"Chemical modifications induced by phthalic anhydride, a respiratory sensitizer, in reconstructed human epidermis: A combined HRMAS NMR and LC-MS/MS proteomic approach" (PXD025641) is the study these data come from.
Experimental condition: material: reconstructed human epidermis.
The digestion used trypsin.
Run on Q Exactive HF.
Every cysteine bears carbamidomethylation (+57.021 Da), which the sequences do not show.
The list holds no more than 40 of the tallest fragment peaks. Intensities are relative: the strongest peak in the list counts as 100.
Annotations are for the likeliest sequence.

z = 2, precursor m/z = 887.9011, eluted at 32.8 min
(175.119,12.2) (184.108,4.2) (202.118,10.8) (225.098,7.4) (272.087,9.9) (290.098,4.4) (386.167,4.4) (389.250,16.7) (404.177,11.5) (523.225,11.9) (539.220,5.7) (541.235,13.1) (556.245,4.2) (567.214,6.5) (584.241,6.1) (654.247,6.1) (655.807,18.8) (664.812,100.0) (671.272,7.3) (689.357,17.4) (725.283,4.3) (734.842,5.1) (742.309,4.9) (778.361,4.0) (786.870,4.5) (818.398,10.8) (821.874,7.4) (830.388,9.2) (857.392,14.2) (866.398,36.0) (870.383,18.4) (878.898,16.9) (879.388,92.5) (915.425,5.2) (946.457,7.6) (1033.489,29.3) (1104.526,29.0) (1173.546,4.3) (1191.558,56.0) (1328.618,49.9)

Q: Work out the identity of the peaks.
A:
mz,ion
175.12,y1
389.25,y3
689.36,y6
818.40,y7
946.46,y8
1033.49,y9
1104.53,y10
1191.56,y11
1328.62,y12
664.81,y12²⁺
786.87,y14²⁺
830.39,y15²⁺
290.10,b3
584.24,b5
671.27,b6
742.31,b7
1173.55,y11-H2O
655.81,y12-H2O²⁺
734.84,y13-NH3²⁺
778.36,y14-NH3²⁺
821.87,y15-NH3²⁺
272.09,b3-H2O
567.21,b5-NH3
654.25,b6-NH3
725.28,b7-NH3
556.25,a5
878.90,precursor-H2O²⁺
879.39,precursor-NH3²⁺
225.10,internal HS

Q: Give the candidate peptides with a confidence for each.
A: DSSR[+0.9840]HSASQEGQDTIR
Conf.: 90%

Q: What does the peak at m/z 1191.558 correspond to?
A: m/z 1191.558, ion y11, the last 11 residues (SASQEGQDTIR), charge 1+.

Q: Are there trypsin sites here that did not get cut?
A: None present.

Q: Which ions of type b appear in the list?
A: b3, b5, b6 and b7.